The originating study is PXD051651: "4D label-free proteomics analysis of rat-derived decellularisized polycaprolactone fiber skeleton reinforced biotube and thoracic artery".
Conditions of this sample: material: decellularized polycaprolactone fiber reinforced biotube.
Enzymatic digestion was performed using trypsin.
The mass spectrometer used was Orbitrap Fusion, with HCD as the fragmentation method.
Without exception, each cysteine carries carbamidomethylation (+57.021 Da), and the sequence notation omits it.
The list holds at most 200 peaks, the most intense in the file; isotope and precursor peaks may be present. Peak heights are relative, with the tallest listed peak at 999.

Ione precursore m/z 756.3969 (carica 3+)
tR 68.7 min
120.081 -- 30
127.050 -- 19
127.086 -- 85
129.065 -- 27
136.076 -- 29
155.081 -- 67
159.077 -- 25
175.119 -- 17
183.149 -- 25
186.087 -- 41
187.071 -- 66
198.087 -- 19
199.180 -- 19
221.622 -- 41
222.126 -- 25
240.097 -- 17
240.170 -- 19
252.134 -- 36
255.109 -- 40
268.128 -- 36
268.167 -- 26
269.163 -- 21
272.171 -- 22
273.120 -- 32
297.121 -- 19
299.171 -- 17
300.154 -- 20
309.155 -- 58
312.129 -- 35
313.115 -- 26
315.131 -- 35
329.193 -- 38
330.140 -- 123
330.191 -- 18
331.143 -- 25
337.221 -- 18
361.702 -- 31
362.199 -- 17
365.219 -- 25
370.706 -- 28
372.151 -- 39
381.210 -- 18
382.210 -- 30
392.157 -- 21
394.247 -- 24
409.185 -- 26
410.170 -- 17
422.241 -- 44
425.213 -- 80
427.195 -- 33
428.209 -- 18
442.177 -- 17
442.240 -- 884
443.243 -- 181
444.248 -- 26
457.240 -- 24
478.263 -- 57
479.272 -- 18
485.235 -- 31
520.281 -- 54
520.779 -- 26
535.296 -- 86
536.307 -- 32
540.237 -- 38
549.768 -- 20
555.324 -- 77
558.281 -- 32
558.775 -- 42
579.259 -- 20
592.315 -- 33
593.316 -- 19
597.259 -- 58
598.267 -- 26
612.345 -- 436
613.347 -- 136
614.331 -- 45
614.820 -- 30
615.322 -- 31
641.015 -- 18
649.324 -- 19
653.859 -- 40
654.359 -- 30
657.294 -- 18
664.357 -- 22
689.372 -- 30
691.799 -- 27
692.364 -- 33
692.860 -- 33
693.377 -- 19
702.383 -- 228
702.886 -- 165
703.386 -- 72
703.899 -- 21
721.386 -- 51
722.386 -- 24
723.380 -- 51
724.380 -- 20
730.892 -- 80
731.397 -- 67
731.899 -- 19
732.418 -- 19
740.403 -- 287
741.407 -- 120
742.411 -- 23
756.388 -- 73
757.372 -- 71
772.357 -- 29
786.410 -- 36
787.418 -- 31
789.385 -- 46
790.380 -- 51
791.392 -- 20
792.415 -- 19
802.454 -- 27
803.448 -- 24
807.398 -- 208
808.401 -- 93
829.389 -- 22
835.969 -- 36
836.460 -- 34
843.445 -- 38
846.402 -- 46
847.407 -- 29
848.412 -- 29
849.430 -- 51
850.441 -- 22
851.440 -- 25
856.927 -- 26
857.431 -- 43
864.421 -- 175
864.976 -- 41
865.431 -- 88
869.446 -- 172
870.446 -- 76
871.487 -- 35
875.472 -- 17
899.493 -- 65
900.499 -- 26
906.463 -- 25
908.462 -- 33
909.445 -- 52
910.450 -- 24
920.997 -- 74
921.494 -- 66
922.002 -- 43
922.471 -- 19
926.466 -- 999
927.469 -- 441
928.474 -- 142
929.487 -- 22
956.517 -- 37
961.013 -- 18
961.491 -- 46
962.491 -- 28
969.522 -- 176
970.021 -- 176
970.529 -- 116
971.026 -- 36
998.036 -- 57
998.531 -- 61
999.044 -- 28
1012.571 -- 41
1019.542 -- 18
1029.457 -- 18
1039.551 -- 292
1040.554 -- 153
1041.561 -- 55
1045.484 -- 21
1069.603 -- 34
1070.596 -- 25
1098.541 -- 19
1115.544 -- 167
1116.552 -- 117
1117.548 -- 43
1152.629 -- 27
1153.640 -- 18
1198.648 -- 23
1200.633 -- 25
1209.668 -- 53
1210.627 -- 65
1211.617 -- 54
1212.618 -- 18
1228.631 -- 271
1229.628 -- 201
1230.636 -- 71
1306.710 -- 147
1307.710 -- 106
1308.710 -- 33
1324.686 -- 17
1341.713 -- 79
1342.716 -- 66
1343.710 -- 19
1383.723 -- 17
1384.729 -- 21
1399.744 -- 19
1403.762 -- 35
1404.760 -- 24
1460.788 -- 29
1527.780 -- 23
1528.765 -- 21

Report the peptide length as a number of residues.
It has 24 residues.

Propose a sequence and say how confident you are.
GSQGPP[Oxidation]GPIGPPGLIGEQGIP[Oxidation]GPR (90%)

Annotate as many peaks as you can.
926.466 y9 | 442.240 y4 | 927.469 y9 M+1 | 612.345 y6 | 1039.551 y10 | 740.403 y7 | 1228.631 b14 | 702.383 y14(2+) | 807.398 b9 | 1229.628 b14 M+1 | 443.243 y4 M+1 | 970.021 y20(2+) M+1 | 969.522 y20(2+) | 864.421 b10 | 869.446 y8 | 1115.544 b13 | 702.886 y14(2+) M+1 | 1040.554 y10 M+1 | 1306.710 y13 | 928.474 y9 M+2 | 613.347 y6 M+1 | 330.140 b4 | 741.407 y7 M+1 | 1116.552 b13 M+1 | 970.529 y20(2+) M+2 | 1307.710 y13 M+1 | 808.401 b9 M+1 | 865.431 b10 M+1 | 127.086 int(GP-CO) | 425.213 y4-NH3 | 730.892 y15(2+) | 1341.713 b15 | 555.324 y5 | 870.446 y8 M+1 | 920.997 y19(2+) | 703.386 y14(2+) M+2 | 1230.636 b14 M+2 | 155.081 int(GP) | 731.397 y15(2+) M+1 | 921.494 y19(2+) M+1 | 187.071 int(GE) | 1342.716 b15 M+1 | 1210.627 b14-H2O | 998.531 y21(2+) M+1 | 309.155 int(GPPG) | 597.259 b7 | 998.036 y21(2+) | 478.263 int(PP[Oxidation]GPI) | 1041.561 y10 M+2 | 520.281 y10(2+) | 1209.668 y12 | 909.445 y9-NH3 | 790.380 b9-NH3 | 723.380 y7-NH3 | 846.402 b10-H2O | 789.385 b9-H2O | 922.002 y19(2+) M+2 | 1117.548 b13 M+2 | 221.622 y4(2+) | 186.087 int(QG) | 653.859 y13(2+) | 255.109 b3-H2O | 372.151 int(GEQG) | 329.193 y3 | 540.237 b6 | 971.026 y20(2+) M+3 | 835.969 y17(2+) | 268.128 int(GPP[Oxidation]) | 252.134 int(GPP) | 1403.762 y14 | 315.131 int(GEQ) | 312.129 b4-H2O | 908.462 y9-H2O | 1308.710 y13 M+2 | 427.195 b5 | 273.120 b3 | 654.359 y13(2+) M+1 | 848.412 b10-H2O M+2 | 847.407 b10-H2O M+1 | 1460.788 y15 | 370.706 y7(2+) | 1152.629 y11 | 409.185 b5-H2O | 268.167 int(GPI) | 598.267 b7 M+1 | 520.779 y10(2+) M+1 | 313.115 b4-NH3 | 444.248 y4 M+2 | 159.077 int(GE-CO) | 331.143 b4 M+1 | 222.126 y4(2+) M+1 | 365.219 int(PIGP) | 851.440 y8-H2O | 1200.633 a14 | 910.450 y9-NH3 M+1 | 1404.760 y14 M+1 | 1527.780 b17 | 742.411 y7 M+2 | 272.171 y2 | 724.380 y7-NH3 M+1 | 300.154 int(IGE) | 297.121 int(GEQ-H2O) | 127.050 b2-H2O | 693.377 y14-H2O(2+) | 1343.710 b15 M+2 | 731.899 y15(2+) M+2 | 961.013 y20-NH3(2+) | 1153.640 y11 M+1 | 381.210 int(P[Oxidation]GPI) | 410.170 b5-NH3 | 175.119 y1 | 1324.686 b15-NH3 | 299.171 int(QGI)

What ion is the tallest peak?
mz=926.466; ion=y9; description=the last 9 residues (GEQGIPGPR), charge 1+

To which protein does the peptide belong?
Collagen alpha-3(VI) chain (Col6a3, A0A8I6AHL9), residues 2225 to 2248; number of other genes with the same peptide: 1.